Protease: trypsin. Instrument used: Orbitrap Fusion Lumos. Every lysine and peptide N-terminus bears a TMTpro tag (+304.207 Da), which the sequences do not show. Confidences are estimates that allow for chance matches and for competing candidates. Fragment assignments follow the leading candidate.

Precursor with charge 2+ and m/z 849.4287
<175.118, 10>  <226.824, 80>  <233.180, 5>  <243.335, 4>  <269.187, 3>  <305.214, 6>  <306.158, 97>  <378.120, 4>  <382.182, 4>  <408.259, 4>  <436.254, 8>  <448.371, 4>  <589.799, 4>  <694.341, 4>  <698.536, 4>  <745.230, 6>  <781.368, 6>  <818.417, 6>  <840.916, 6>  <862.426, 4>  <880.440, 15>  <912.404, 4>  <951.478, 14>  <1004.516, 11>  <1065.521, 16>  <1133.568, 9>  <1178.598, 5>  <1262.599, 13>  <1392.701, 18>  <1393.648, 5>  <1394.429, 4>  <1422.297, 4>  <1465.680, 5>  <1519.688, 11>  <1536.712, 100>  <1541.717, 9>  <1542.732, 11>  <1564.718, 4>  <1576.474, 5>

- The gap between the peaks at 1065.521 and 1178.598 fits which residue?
  The two peaks differ by 113.077; this matches leucine or isoleucine (L/I), residue mass 113.084.

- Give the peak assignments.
  306.158: y(2)+
1392.701: b(10)+
1065.521: b(7)+
880.440: b(5)+
951.478: b(6)+
1262.599: y(11)+
1004.516: y(9)+
175.118: y(1)+
1133.568: y(10)+
436.254: b(1)+
818.417: y(7)+
840.916: p-NH3++
781.368: b(4)+
305.214: whole tag
1178.598: b(8)+
862.426: b(5)-H2O+
694.341: b(3)+
408.259: a(1)+

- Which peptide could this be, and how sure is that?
  MEQ(+0.98)SVANLVDMR 0.99

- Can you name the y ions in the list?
  y1, y2, y7, y9, y10 and y11.

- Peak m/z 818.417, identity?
  The ion y(7)+ gives the peak at m/z 818.417; it corresponds to the last 7 residues (ANLVDMR), charge 1+.

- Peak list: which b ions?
  b1, b3, b4, b5, b6, b7, b8 and b10.

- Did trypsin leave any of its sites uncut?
  None present.